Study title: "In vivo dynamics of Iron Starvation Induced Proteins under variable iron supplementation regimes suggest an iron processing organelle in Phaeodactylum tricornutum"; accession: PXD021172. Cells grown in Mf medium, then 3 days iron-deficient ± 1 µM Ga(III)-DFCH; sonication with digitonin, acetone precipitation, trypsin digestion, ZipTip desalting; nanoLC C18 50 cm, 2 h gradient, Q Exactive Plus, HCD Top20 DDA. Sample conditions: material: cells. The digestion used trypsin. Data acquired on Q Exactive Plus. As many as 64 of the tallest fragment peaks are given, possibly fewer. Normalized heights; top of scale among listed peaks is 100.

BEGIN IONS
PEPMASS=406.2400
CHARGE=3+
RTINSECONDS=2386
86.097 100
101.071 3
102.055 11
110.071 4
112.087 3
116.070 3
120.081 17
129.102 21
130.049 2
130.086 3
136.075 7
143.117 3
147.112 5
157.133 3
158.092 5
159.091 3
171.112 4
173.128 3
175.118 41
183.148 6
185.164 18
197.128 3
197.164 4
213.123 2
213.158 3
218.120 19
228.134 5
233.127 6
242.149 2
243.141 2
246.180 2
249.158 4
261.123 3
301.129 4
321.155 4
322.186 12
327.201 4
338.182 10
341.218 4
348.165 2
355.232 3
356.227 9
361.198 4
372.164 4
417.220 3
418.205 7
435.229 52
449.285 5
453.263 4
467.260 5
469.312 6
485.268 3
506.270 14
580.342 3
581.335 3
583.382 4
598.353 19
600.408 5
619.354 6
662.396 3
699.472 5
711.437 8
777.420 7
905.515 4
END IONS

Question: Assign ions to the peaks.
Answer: 86.097 (immonium L/I), 102.055 (immonium E), 112.087 (immonium R-NH3), 136.075 (immonium Y), 158.092 (y1-NH3), 175.118 (y1), 218.120 (y3^2), 228.134 (int NI), 233.127 (int PY-CO), 261.123 (int PY), 321.155 (y2-NH3), 338.182 (y2), 341.218 (int NIL), 356.227 (b3), 417.220 (y3-H2O), 418.205 (y3-NH3), 435.229 (y3), 469.312 (b4), 506.270 (y4), 580.342 (b5-H2O), 598.353 (b5), 619.354 (y5), 711.437 (b6)

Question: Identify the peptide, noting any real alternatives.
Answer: KNILELAPYR (confident)

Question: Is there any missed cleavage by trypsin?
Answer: Yes, 1: after K1.

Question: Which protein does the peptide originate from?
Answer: histidinol-phosphate transaminase (PTTT1_LOCUS50236, A0A8J9SFB9), residues 21 to 30.